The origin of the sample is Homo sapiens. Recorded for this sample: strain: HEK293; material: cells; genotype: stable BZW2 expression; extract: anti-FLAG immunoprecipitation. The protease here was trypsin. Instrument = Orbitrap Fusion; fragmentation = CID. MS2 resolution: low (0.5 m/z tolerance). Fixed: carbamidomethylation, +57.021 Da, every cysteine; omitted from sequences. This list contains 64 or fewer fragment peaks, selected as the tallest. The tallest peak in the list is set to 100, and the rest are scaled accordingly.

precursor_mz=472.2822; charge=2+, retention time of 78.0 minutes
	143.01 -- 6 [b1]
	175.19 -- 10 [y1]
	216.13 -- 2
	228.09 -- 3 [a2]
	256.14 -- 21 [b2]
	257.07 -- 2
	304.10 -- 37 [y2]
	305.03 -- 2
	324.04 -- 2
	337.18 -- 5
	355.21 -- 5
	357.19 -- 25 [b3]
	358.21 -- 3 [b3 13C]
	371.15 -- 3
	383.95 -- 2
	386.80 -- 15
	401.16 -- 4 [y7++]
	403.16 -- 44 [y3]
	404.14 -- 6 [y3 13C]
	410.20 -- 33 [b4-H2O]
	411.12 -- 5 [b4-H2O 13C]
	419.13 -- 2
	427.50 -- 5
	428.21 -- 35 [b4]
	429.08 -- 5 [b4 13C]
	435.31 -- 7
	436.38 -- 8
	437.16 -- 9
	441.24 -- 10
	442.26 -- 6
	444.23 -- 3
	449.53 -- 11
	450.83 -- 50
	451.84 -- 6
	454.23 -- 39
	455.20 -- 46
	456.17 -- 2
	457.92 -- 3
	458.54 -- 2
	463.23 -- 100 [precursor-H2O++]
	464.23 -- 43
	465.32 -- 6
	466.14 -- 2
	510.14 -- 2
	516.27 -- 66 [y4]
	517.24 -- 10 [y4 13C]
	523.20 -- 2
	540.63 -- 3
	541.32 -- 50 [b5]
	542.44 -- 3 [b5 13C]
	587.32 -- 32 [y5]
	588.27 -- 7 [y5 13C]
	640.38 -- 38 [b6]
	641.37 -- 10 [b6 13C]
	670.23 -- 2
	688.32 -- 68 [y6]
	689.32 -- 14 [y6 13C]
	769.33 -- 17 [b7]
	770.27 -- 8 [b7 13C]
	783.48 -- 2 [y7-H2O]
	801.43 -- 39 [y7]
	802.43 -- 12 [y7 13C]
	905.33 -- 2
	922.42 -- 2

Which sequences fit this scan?
[+43.0058]-VITALVER
Match probability: 90%